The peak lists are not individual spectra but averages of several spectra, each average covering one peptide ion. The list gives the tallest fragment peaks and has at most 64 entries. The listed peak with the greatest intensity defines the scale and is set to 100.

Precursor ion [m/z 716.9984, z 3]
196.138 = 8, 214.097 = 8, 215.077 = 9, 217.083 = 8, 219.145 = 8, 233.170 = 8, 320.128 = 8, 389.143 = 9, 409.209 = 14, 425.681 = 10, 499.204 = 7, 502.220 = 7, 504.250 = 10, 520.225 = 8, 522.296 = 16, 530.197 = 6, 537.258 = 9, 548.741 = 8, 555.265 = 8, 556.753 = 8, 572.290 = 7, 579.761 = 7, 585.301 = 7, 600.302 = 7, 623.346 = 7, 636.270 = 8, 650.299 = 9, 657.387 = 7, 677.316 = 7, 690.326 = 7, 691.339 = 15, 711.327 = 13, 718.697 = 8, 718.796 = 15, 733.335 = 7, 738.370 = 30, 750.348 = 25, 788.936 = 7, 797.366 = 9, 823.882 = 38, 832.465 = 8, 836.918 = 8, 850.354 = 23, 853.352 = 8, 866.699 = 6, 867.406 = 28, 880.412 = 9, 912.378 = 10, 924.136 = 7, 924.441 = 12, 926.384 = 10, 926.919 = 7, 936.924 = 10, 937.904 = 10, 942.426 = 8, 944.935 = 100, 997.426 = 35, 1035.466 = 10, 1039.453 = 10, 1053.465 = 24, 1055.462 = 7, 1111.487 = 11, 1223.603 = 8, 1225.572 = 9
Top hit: HSAIITDEGEVFC[+57.0215]WGWNK, probability 0.99
Modifications: carbamidomethylation on C13 | Elemental formula: C97H137N25O29S | Calculated mass: 2147.9735 Da | Bonds covered: 12 of 17 | Residues whose order the peaks leave open: H1-I4, G15-W16, N17-K18
Annotated peaks: int. TD at 217.083; b4 at 409.209; y6++ at 425.681; y7++ at 499.204; y4 at 504.250; b5 at 522.296; y8++ at 548.741; b6 at 623.346; b12++ at 650.299; y5 at 690.326; p-NH3+++ at 711.327; b7 at 738.370; y6 at 850.354; b8 at 867.406; b9 at 924.441; b16++ at 944.935; y7 at 997.426; b10-H2O at 1035.466; b10 at 1053.465

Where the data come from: organism=Zea mays. Fragment ions were generated by CID.